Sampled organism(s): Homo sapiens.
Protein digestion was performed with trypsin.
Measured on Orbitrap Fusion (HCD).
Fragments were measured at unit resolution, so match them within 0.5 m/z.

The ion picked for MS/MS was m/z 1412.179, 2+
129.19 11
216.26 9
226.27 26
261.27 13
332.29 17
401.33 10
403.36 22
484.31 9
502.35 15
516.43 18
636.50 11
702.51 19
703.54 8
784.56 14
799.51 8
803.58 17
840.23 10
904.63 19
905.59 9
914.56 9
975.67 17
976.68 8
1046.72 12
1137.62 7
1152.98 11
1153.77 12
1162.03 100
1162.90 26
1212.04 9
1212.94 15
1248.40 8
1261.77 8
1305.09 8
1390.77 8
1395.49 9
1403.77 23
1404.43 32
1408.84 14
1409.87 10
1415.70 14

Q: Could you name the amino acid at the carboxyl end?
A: Residue: lysine (K).

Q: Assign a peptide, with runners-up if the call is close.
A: SQNATPKGPNAAYDFSQAATTGELAANK
Probability: 0.99

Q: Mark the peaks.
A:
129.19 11 y1-H2O
216.26 9 b2
226.27 26 unknown
261.27 13 y2
332.29 17 y3
401.33 10 b4
403.36 22 y4
484.31 9 b5-H2O
502.35 15 b5
516.43 18 y5
636.50 11 unknown
702.51 19 y7
703.54 8 y7 isotope
784.56 14 b8
799.51 8 unknown
803.58 17 y8
840.23 10 unknown
904.63 19 y9
905.59 9 y9 isotope
914.56 9 unknown
975.67 17 y10
976.68 8 y10 isotope
1046.72 12 y11
1137.62 7 b12
1152.98 11 unknown
1153.77 12 unknown
1162.03 100 y23++
1162.90 26 unknown
1212.04 9 unknown
1212.94 15 unknown
1248.40 8 unknown
1261.77 8 y13
1305.09 8 y26++
1390.77 8 y14-H2O
1395.49 9 unknown
1403.77 23 unknown
1404.43 32 unknown
1408.84 14 y14
1409.87 10 y14 isotope
1415.70 14 b14